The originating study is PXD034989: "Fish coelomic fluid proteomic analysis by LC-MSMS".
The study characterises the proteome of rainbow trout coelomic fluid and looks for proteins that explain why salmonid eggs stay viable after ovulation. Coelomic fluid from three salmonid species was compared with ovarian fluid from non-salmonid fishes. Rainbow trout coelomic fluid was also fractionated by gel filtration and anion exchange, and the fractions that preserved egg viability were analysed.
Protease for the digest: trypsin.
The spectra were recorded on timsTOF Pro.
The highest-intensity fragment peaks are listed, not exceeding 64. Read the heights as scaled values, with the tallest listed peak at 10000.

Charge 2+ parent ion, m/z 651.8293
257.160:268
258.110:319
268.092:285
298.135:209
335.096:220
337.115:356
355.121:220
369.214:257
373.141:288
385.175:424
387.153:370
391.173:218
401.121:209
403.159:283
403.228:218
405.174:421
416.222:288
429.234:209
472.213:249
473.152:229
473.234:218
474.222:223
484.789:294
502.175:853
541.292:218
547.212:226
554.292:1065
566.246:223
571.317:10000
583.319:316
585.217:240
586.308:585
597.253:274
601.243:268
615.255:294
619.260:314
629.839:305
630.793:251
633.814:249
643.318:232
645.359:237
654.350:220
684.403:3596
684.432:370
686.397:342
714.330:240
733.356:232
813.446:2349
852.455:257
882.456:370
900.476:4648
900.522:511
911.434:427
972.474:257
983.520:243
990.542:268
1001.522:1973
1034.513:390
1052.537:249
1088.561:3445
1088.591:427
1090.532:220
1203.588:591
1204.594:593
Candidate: VDSTSELPAEVR
Conf.: very strong
PTMs: none
Formula: C54H91N15O22
Calculated mass: 1301.6463 Da
Bond coverage: 8 of 11
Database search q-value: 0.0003
Precursor neutral mass: 1301.644 Da
Order taken from the database: P8-A9, E10-R12
Marked peaks: {"y2-NH3": 257.16, "b4-H2O": 385.18, "y3": 403.23, "y5-NH3": 554.29, "y5": 571.32, "b6-H2O": 601.24, "b6": 619.26, "precursor-NH3++": 643.32, "y6": 684.40, "b7-H2O": 714.33, "y7": 813.45, "y8-H2O": 882.46, "y8": 900.48, "y9-H2O": 983.52, "y9": 1001.52, "y10": 1088.56, "y11": 1203.59, "y11 M+1": 1204.59}